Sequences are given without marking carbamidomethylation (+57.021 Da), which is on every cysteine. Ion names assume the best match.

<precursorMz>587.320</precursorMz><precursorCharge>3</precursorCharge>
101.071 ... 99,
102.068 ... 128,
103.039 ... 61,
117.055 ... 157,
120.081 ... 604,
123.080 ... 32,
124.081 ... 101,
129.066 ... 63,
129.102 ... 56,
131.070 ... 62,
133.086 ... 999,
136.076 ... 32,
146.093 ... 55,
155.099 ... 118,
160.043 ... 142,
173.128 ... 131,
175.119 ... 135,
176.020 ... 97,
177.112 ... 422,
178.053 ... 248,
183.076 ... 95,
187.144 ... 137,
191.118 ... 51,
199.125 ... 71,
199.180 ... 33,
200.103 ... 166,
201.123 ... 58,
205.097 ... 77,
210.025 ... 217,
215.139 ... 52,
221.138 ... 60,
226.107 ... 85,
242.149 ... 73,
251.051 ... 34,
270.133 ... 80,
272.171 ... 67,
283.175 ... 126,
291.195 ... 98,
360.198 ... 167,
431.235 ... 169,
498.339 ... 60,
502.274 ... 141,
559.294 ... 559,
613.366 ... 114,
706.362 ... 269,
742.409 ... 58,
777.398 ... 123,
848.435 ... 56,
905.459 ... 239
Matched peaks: y1 +R at 175.119 | y3 +GQ at 360.198 | y4 +A at 431.235 | y5 +A at 502.274 | y6 +G at 559.294 | y7 +F at 706.362 | y8 +A at 777.398 | y9 +A at 848.435 | y10 +G at 905.459 | b2 +AQ at 200.103 | b7 at 742.409 | b2-NH3 at 183.076 | internal IGA at 242.149 | imm Q at 101.071 | imm F at 120.081
Peptide: AQTIQSLIGAAFGAAGQR (0.99)
Intensity explained: 41% | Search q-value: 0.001 | Neutral mass: 1758.938 Da | Residues the ladder does not order: A1-Q2, T3-L7, G16-Q17

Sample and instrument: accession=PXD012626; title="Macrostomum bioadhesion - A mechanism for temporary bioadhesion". The sample was taken from Macrostomum lignano. Experimental condition: strain: DV1; material: adhesive footprints. Protein cleavage by trypsin. Tandem mass spectra were obtained on Q Exactive by means of HCD fragmentation.